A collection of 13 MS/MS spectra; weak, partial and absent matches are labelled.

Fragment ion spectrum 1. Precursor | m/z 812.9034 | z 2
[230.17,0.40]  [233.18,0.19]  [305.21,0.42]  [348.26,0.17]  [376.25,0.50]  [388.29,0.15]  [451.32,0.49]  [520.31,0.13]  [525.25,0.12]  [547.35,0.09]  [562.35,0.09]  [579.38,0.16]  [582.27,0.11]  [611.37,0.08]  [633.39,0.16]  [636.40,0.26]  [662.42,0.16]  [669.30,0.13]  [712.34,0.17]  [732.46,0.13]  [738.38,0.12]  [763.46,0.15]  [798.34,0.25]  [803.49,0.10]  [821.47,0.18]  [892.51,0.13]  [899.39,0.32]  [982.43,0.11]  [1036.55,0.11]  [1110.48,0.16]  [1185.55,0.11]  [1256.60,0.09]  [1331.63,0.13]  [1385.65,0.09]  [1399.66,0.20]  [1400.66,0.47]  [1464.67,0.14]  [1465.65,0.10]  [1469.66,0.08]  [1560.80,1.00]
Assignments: b1 at 376.25; y1 at 451.32; intact tag at 305.21; b6 at 899.39; b5 at 798.34; a1 at 348.26; y2 at 579.38; y3-CH4SO at 662.42; b8-CH4SO at 1110.48; y4-CH4SO at 763.46; y5-CH4SO at 892.51; b4 at 669.30; b2 at 525.25; y8-CH4SO at 1185.55; y7-CH4SO at 1036.55; b7-CH4SO at 982.43; b3 at 582.27; y2-NH3 at 562.35
Peptide: [+304.2071]-AC[+45.9877]GSETM[+15.9949]QK[+304.2071] - 0.90

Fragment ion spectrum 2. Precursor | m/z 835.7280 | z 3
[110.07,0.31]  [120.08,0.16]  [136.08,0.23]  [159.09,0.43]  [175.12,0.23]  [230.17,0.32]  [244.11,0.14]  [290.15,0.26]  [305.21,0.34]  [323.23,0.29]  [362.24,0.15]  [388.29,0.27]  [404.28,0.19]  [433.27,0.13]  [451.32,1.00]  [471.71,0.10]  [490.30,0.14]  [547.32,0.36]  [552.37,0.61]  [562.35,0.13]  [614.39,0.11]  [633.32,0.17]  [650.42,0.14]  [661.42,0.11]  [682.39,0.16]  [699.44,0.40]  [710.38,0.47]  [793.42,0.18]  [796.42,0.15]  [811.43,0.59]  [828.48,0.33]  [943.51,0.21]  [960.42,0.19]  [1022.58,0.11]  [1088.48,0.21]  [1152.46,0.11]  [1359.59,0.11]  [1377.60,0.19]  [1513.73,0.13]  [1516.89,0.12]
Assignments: y1 at 451.32; y2 at 552.37; b6 at 811.43; b5 at 710.38; W immonium at 159.09; y3 at 699.44; b4 at 547.32; intact tag at 305.21; y4 at 828.48; Y immonium at 136.08; y5 at 943.51; b8 at 1088.48; b7 at 960.42; b6-H2O at 793.42; F immonium at 120.08; a5 at 682.39; b1 at 362.24; b3 at 490.30; internal GW at 244.11; b2 at 433.27
Peptide: [+304.2071]-GAGGYTC[+45.9877]QSGSGWDEFTK[+304.2071] - 0.90

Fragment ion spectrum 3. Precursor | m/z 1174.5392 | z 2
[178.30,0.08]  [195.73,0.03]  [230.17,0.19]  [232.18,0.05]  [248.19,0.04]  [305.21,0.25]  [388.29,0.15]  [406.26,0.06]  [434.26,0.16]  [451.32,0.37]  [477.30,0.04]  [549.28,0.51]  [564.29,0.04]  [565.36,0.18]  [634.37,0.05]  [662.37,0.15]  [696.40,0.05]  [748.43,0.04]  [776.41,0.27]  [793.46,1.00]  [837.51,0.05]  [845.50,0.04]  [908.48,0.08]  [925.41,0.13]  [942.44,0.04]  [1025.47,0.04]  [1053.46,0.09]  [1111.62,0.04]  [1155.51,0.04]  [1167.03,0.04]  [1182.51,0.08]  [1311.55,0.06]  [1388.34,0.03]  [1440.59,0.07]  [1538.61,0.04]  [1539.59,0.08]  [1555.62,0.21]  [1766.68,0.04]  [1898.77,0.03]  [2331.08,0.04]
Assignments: y4 at 793.46; b2 at 549.28; y1 at 451.32; b4 at 776.41; intact tag at 305.21; b10 at 1555.62; y2 at 565.36; b1 at 434.26; b3 at 662.37; b5 at 925.41; b6 at 1053.46; b7 at 1182.51; y5 at 908.48; b9 at 1440.59; b8 at 1311.55; a1 at 406.26; a3 at 634.37; y3 at 696.40; b12-NH3 at 1766.68; a6 at 1025.47
Peptide: [+304.2071]-EDLNC[+45.9877]QEEEDPMNK[+304.2071] - 0.90

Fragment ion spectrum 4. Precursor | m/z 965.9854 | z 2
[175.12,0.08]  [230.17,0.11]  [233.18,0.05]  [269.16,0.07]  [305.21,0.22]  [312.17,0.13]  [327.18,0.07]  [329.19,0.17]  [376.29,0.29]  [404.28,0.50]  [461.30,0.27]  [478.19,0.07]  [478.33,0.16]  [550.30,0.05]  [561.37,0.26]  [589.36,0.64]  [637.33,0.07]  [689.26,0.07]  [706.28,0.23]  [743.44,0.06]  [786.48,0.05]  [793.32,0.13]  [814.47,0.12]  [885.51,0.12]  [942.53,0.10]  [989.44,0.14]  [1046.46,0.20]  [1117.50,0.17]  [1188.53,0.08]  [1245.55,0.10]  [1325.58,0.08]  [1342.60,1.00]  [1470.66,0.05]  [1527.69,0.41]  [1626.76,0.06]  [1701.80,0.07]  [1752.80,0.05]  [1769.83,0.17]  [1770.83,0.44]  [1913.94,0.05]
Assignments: y14 at 1342.60; b3 at 589.36; b1 at 404.28; y16 at 1527.69; a1 at 376.29; b2 at 461.30; a3 at 561.37; y6 at 706.28; intact tag at 305.21; y10 at 1046.46; y11 at 1117.50; y3 at 329.19; y9 at 989.44; y3-NH3 at 312.17; y7 at 793.32; b7 at 885.51; b6 at 814.47; b8 at 942.53; y13 at 1245.55; y1 at 175.12; y14-NH3 at 1325.58; y12 at 1188.53; y6-NH3 at 689.26; y4 at 478.19; b5 at 743.44; a6 at 786.48; y15 at 1470.66
Peptide: [+304.2071]-VGQPGAAGPVSPMC[+45.9877]PGR - 0.90

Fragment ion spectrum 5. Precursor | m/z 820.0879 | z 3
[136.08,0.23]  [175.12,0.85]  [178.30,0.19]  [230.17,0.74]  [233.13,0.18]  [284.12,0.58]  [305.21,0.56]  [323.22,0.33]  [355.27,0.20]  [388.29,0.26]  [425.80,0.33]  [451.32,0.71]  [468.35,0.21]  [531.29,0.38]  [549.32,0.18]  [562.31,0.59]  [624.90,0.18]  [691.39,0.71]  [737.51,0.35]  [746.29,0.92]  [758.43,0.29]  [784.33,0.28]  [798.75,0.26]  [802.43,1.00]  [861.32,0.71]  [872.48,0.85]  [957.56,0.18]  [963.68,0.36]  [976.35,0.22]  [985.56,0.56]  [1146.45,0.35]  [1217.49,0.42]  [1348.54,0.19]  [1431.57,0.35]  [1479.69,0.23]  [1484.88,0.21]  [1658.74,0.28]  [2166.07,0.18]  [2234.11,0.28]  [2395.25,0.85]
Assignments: y6 at 746.29; y1 at 175.12; y7 at 861.32; intact tag at 305.21; y11 at 1217.49; b3 at 963.68; b1 at 737.51; y10 at 1146.45; y13-CH4SO at 1431.57; b2++ at 425.80; precursor-CH4SO+++ at 798.75; Y immonium at 136.08; y8 at 976.35
Peptide: [+304.2071]-K[+304.2071]LLM[+15.9949]MAGIDDC[+45.9877]YTSAR - 0.70; [+304.2071]-K[+304.2071]LLMM[+15.9949]AGIDDC[+45.9877]YTSAR - 0.20
The peaks do not settle the modification site.

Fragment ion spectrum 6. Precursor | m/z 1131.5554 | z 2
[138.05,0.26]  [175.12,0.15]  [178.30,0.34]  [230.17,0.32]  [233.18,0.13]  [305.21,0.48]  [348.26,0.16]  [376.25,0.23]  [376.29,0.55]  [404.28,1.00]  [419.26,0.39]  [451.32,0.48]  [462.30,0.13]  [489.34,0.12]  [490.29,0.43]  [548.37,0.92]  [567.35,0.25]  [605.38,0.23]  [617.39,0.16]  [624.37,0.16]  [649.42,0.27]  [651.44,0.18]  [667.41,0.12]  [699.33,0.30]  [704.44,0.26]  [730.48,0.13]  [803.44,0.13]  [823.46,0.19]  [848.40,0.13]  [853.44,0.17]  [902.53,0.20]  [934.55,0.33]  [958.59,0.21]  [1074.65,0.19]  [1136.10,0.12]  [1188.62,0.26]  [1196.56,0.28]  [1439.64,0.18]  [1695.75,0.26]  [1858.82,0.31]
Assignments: b1 at 404.28; a1 at 376.29; intact tag at 305.21; y16 at 1858.82; y10 at 1196.56; y15 at 1695.75; b2 at 567.35; b5 at 823.46; y12 at 1439.64; b3 at 624.37; y1 at 175.12; y7 at 803.44
Peptide: [+304.2071]-VYGAQNEMC[+45.9877]LATQQLSR - 0.90

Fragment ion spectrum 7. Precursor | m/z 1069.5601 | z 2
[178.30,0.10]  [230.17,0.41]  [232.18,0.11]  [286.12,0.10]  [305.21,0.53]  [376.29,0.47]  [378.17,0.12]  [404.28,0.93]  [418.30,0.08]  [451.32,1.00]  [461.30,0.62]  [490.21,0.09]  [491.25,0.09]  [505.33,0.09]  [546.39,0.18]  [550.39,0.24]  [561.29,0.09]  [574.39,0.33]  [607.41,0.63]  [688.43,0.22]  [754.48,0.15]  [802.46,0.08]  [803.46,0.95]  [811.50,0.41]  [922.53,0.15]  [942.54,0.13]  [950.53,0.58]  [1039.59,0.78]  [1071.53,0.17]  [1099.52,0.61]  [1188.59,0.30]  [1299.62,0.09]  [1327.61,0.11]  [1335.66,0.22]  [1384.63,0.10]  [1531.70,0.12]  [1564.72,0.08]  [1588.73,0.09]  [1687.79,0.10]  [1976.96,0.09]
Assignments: y1 at 451.32; b5 at 803.46; b1 at 404.28; y7 at 1039.59; y3 at 607.41; b2 at 461.30; b7 at 1099.52; b6 at 950.53; intact tag at 305.21; a1 at 376.29; y5 at 811.50; b3 at 574.39; y8 at 1188.59; y2 at 550.39; y9 at 1335.66; b4 at 688.43; a3 at 546.39; a7 at 1071.53; y4 at 754.48; a6 at 922.53; y6 at 942.54; b11 at 1531.70; b9 at 1327.61; b13 at 1687.79; b10 at 1384.63; internal PMG at 286.12; internal PMGFG at 490.21; a9 at 1299.62; b12 at 1588.73; y11 at 1564.72
Peptide: [+304.2071]-VGINDFC[+45.9877]PMGFGVK[+304.2071] - 0.90

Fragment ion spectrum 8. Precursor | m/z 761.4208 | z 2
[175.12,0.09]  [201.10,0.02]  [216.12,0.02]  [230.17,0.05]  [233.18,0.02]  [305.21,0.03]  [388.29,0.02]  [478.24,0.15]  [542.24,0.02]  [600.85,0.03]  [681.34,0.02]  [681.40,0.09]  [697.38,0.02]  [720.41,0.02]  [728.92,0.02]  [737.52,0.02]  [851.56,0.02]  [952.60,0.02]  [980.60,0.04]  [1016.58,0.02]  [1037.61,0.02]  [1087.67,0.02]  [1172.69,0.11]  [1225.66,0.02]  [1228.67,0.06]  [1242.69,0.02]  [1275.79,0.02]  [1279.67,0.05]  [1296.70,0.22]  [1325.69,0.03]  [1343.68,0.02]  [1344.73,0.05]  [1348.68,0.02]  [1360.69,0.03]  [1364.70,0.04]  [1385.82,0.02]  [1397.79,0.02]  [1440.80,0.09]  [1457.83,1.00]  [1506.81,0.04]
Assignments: y4-CH4SO at 478.24; y1 at 175.12; b3 at 980.60; intact tag at 305.21; b5++ at 600.85; a3 at 952.60; y4 at 542.24; b1 at 737.52; b2 at 851.56; b4 at 1037.61
Peptide: [+304.2071]-K[+304.2071]NEGYM[+15.9949]R - 0.90
PTMs: a TMTpro tag on the N-terminus, a TMTpro tag on K1 and oxidation on M6; Molecular formula: C53[13C]14H110N14[15N]4O19S; Cleavages seen: 6 of 6; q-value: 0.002

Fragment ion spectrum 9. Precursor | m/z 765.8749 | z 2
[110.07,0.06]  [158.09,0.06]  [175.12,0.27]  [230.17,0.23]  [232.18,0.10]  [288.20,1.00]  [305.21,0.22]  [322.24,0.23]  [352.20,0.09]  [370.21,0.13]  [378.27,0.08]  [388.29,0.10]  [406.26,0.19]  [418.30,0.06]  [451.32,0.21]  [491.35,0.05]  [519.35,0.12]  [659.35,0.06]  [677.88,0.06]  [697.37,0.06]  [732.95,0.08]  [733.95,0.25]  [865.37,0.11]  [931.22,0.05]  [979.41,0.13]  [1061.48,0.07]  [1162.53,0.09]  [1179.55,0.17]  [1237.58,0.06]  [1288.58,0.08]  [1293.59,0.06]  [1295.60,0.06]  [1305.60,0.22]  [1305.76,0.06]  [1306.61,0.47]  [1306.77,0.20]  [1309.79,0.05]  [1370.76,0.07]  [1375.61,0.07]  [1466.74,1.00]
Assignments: y2 at 288.20; y1 at 175.12; intact tag at 305.21; b1 at 406.26; b8-CH4SO at 1179.55; b2 at 519.35; y7 at 865.37; a1 at 378.27; y9-CH4SO at 1061.48; y1-NH3 at 158.09; a2 at 491.35
Peptide: [+304.2071]-TLM[+15.9949]GQC[+45.9877]QDLR - 0.90

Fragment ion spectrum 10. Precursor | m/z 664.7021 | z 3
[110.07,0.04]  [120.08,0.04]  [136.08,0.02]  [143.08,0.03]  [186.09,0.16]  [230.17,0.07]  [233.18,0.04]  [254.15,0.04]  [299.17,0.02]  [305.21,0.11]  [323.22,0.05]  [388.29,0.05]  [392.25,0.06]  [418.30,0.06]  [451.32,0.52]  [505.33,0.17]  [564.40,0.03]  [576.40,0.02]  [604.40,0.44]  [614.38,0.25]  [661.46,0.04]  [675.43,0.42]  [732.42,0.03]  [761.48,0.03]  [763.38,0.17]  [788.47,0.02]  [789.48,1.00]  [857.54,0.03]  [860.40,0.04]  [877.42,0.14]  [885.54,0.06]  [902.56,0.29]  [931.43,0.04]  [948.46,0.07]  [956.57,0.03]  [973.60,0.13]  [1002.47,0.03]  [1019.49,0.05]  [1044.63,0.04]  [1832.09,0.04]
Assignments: b5 at 789.48; y1 at 451.32; b3 at 604.40; b4 at 675.43; b6 at 902.56; y2 at 614.38; b2 at 505.33; y3 at 763.38; internal AN at 186.09; y4 at 877.42; b7 at 973.60; intact tag at 305.21; y5 at 948.46; b1 at 392.25; b6-NH3 at 885.54; y6 at 1019.49; b8 at 1044.63; y5-NH3 at 931.43; y4-NH3 at 860.40; b7-NH3 at 956.57; y6-NH3 at 1002.47; a5 at 761.48; internal AA at 143.08; a3 at 576.40; Y immonium at 136.08; internal ANL at 299.17
Peptide: [+304.2071]-SLVANLAAANC[+45.9877]YK[+304.2071] - 0.90

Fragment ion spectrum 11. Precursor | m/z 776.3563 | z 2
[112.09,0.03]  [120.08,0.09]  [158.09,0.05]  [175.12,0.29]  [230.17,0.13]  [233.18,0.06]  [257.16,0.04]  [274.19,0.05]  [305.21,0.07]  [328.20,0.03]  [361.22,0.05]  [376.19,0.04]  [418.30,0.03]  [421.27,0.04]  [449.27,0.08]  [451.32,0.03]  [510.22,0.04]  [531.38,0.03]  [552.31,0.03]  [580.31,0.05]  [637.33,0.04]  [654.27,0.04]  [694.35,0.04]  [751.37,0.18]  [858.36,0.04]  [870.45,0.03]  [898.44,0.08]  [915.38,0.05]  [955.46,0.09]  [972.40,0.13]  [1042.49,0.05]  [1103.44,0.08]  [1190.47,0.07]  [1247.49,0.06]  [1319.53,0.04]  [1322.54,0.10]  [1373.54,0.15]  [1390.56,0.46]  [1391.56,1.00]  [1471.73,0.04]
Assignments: y1 at 175.12; b6 at 751.37; y10 at 972.40; F immonium at 120.08; b8 at 955.46; b2 at 449.27; b7 at 898.44; y11 at 1103.44; intact tag at 305.21; y12 at 1190.47; y9 at 915.38; y1-NH3 at 158.09; b9 at 1042.49; y2 at 274.19; y3 at 361.22; b3 at 580.31; y6 at 654.27; b5 at 694.35; y4 at 510.22; y8 at 858.36; y2-NH3 at 257.16; b4 at 637.33; a2 at 421.27; a7 at 870.45; a3 at 552.31; R-NH3 immonium at 112.09
Peptide: [+304.2071]-GSMGGGFGSC[+45.9877]SVR - 0.90

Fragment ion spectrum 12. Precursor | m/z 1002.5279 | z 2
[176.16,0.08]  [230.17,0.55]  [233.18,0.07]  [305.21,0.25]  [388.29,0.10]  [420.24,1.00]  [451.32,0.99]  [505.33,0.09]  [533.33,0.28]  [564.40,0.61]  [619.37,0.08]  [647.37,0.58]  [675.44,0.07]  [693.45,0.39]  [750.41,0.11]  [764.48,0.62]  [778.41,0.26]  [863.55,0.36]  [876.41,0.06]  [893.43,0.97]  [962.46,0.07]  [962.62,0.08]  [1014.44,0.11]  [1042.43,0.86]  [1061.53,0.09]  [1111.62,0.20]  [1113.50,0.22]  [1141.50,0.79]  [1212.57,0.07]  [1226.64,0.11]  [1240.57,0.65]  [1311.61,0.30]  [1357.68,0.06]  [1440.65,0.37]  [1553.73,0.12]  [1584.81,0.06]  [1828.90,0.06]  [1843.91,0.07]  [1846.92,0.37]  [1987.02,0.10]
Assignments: b1 at 420.24; y1 at 451.32; b5 at 893.43; b6 at 1042.43; b7 at 1141.50; b8 at 1240.57; y4 at 764.48; y2 at 564.40; b3 at 647.37; y3 at 693.45; b10 at 1440.65; y5 at 863.55; b9 at 1311.61; b2 at 533.33; b4 at 778.41; intact tag at 305.21; a7 at 1113.50; y7 at 1111.62; b11 at 1553.73; a4 at 750.41; y8 at 1226.64; a6 at 1014.44; a2 at 505.33; a3 at 619.37; y6 at 962.62; y3-H2O at 675.44; a8 at 1212.57; b5-NH3 at 876.41; y9 at 1357.68; y11 at 1584.81
Peptide: [+304.2071]-DLNMDC[+45.9877]VVAEIK[+304.2071] - 0.90

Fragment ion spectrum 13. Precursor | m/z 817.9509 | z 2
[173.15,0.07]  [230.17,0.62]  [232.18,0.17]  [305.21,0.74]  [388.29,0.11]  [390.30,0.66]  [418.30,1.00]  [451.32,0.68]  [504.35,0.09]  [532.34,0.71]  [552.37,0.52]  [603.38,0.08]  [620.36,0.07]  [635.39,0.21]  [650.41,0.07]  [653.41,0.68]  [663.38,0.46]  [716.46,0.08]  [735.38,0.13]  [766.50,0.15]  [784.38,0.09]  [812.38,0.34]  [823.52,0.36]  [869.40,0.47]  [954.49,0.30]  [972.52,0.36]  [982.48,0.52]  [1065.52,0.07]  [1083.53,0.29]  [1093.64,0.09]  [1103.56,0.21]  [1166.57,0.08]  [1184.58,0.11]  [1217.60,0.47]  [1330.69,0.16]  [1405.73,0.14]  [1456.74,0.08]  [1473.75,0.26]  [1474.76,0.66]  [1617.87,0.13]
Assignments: b1 at 418.30; intact tag at 305.21; b2 at 532.34; y3 at 653.41; y1 at 451.32; a1 at 390.30; b6 at 982.48; y2 at 552.37; b5 at 869.40; y8 at 1217.60; b3 at 663.38; y5 at 823.52; y6 at 972.52; b4 at 812.38; a6 at 954.49; b7 at 1083.53; y7 at 1103.56; a3 at 635.39; y4 at 766.50; b8 at 1184.58; a4 at 784.38; a2 at 504.35; b8-H2O at 1166.57; b7-H2O at 1065.52
Peptide: [+304.2071]-INMC[+45.9877]GLTTK[+304.2071] - 0.90

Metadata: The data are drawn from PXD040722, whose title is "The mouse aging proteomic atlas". organism=Mus musculus. For digestion, trypsin was used. Note that the instrument was Orbitrap Fusion Lumos.